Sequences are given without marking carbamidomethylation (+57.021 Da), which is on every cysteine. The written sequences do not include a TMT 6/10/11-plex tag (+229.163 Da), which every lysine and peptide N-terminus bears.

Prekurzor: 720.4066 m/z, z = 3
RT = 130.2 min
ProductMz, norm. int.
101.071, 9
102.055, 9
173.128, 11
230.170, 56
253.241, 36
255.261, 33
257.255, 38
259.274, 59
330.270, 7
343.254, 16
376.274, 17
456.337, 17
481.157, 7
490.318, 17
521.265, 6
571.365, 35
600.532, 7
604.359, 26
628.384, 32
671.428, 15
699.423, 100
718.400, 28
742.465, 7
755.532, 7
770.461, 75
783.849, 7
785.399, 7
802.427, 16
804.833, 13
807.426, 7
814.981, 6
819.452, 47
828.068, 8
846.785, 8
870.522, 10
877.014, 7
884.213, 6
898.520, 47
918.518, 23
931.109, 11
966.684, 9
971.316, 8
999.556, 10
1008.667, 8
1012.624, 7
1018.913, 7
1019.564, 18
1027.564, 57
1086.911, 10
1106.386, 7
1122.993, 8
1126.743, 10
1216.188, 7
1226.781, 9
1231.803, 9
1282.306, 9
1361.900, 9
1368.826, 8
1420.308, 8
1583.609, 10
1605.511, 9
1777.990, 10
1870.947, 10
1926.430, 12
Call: IIN[+0.9840]GAAQEITVTNNNK
Conf.: near certain, 99%
Modified residues: deamidation on N3
Precursor error: -0.9 ppm
Share of listed intensity explained: 58%
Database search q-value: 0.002
Protein match: Hemicentin (MGAL_10B039176, A0A8B6HCL2)
Precursor neutral mass: 2158.198 Da
Matched peaks: 376.274 y1 +K, 490.318 y2 +N, 604.359 y3 +N, 718.400 y4 +N, 819.452 y5 +T, 918.518 y6 +V, 1019.564 y7 +T, 343.254 b1 +I, 456.337 b2 +I, 571.365 b3 +N[+0.9840], 628.384 b4 +G, 699.423 b5 +A, 770.461 b6 +A, 898.520 b7 +Q, 1027.564 b8 +E, 802.427 y5-17, 671.428 a5, 742.465 a6, 870.522 a7, 101.071 immonium Q, 102.055 immonium E, 230.170 intact tag

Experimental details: In terms of species, the sample is from Mytilus galloprovincialis. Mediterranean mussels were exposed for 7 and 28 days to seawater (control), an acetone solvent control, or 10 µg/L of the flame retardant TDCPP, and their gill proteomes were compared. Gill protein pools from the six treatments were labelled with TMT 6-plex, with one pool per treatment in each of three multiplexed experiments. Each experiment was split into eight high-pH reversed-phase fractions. Conditions of this sample: run type: fraction series; material: gills; mixed conditions: control, solvent control (acetone) and TDCPP 10 µg/L at 7 and 28 days; extract: high pH reversed-phase peptide fraction; fraction: fraction 4. The enzyme used for digestion was trypsin. The instrument used was LTQ Orbitrap Elite.